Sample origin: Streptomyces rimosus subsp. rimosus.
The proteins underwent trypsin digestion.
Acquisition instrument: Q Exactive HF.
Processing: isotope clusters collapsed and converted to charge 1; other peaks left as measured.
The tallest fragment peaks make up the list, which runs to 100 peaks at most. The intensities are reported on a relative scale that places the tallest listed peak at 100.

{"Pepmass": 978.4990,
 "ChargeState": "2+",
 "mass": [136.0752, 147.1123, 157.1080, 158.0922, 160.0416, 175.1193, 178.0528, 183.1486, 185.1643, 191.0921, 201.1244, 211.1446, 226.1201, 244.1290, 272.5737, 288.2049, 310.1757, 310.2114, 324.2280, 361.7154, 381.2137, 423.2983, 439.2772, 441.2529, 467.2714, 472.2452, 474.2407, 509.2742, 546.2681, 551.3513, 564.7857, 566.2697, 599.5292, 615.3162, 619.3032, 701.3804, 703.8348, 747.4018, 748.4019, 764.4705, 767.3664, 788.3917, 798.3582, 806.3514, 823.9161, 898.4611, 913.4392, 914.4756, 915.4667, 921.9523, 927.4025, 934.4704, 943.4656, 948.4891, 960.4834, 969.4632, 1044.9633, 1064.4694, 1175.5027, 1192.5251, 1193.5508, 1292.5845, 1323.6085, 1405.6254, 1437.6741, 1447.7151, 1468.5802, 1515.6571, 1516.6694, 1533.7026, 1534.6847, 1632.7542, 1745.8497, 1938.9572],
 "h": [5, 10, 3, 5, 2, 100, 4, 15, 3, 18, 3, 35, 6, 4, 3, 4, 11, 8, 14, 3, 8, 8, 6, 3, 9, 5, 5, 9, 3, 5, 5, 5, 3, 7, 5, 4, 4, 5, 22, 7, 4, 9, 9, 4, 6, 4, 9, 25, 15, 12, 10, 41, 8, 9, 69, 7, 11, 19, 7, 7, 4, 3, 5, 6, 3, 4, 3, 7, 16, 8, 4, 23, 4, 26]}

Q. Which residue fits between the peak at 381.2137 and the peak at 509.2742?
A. The residue mass of glutamine (Q) is 128.0586, which matches the gap of 128.0605.

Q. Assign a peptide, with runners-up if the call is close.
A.
  LPIVQNVQHESSDQAYK 0.99

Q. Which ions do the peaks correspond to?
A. 136.0752 immonium Y, 147.1123 y1, 183.1486 a2, 211.1446 b2, 310.1757 y2, 310.2114 PIV internal, 324.2280 b3, 381.2137 y3, 423.2983 b4, 509.2742 y4, 551.3513 b5, 764.4705 b7, 788.3917 b14++, 798.3582 y7, 823.9161 b15++, 913.4392 y16-NH3++, 921.9523 y16++, 927.4025 y8, 1064.4694 y9, 1175.5027 y10-NH3, 1192.5251 y10, 1405.6254 y12, 1447.7151 b13, 1515.6571 y13-H2O, 1516.6694 y13-NH3, 1533.7026 y13, 1632.7542 y14, 1745.8497 y15

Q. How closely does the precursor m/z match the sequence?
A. We calculate m/z 978.4947, so the error is +4.4 ppm.

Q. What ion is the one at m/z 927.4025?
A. The annotation at m/z 927.4025 is y8, which stands for the last 8 residues (ESSDQAYK), charge 1+.

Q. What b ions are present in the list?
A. b2, b3, b4, b5, b7, b13, b14 and b15.

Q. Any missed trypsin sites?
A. No site was missed.